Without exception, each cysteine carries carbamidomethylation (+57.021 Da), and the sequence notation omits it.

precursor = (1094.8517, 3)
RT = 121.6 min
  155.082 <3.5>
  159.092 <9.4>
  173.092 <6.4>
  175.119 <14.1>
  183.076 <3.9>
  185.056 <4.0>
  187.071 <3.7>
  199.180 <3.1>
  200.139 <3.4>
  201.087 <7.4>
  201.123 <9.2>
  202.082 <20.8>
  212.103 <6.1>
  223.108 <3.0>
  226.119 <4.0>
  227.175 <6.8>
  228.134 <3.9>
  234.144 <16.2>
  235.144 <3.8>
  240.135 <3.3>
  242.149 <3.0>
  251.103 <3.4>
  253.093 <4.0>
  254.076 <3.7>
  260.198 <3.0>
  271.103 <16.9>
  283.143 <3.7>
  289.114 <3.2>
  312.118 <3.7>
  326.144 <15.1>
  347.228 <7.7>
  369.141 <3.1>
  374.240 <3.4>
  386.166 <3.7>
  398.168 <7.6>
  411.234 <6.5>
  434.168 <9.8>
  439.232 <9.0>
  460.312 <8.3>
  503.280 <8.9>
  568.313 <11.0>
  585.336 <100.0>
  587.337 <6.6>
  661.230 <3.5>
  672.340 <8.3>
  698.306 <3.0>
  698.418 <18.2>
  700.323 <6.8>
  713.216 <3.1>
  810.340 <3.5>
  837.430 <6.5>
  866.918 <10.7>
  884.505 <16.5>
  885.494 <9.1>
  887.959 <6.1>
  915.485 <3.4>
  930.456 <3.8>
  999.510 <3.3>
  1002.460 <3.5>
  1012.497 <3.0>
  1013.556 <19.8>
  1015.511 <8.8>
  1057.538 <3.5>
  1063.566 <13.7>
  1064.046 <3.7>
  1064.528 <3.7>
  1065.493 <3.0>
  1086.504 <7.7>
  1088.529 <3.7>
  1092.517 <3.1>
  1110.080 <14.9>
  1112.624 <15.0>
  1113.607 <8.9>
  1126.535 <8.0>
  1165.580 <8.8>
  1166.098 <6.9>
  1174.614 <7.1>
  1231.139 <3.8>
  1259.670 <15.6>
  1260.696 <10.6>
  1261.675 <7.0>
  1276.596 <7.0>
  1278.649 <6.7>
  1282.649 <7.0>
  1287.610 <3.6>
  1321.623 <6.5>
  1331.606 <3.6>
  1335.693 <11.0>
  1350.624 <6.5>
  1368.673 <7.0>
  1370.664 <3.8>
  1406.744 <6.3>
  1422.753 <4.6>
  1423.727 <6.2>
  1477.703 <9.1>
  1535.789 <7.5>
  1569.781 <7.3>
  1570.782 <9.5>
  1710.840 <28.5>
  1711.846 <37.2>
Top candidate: EAEGCDCLQ[Deamidated]GFQITHSLGGGTGSGMGTLLISK, 70%; EAEGCDCLQGFQITHSLGGGTGSGMGTLLISK at M+1, 10%
Precursor neutral mass: 3281.533 Da
Annotation for the leading candidate: y2 +SK 234.144; y3 +I 347.228; y4 +L 460.312; y11 1063.566; y14 +GGT 1278.649; y15 +G 1335.693; y17 +SL 1535.789; y23^2+ 1110.080; y24^2+ +Q[Deamidated] 1174.614; y25^2+ +L 1231.139; y27^2+ +DC 1368.673; b2 +EA 201.087; y21-17^2+ 999.510; y24-18^2+ 1165.580; y24-17^2+ 1166.098; b2-18 183.076; b3-18 312.118; b4-18 369.141; a2 173.092

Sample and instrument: Cleavage enzyme: trypsin. Mass spectrometer used: Q Exactive.